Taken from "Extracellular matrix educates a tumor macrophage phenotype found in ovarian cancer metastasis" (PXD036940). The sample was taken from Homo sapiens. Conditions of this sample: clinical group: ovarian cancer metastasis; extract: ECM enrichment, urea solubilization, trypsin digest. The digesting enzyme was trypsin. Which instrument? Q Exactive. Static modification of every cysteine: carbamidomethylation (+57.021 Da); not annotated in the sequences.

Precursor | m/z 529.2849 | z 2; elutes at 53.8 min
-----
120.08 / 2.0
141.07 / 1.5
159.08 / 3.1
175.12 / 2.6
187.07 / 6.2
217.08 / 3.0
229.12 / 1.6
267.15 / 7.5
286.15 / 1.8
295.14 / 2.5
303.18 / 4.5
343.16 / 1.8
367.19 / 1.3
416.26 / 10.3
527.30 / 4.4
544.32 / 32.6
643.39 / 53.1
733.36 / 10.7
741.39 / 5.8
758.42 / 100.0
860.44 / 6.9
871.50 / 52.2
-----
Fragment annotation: {"y1 +R": 175.12, "y2 +Q": 303.18, "y3 +I": 416.26, "y4 +Q": 544.32, "y5 +V": 643.39, "y6 +D": 758.42, "y7 +L": 871.50, "b2 +GE": 187.07, "y2-17": 286.15, "y4-17": 527.30, "y6-17": 741.39, "a2": 159.08, "int(LD)": 229.12, "int(DVQ)": 343.16}
Possible peptides:
1) GELDVQIQR [99%]
Modified residues: none; Formula: C44H76N14O16; Precursor error: -1.1 ppm; Share of listed intensity explained: 89%; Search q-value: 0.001; Protein match: Coagulation factor XIII A chain (F13A1, P00488); Residues: 720-728; Organism: Homo sapiens; Observed mass: 1056.555 Da; Cleavage: one end was not made by the enzyme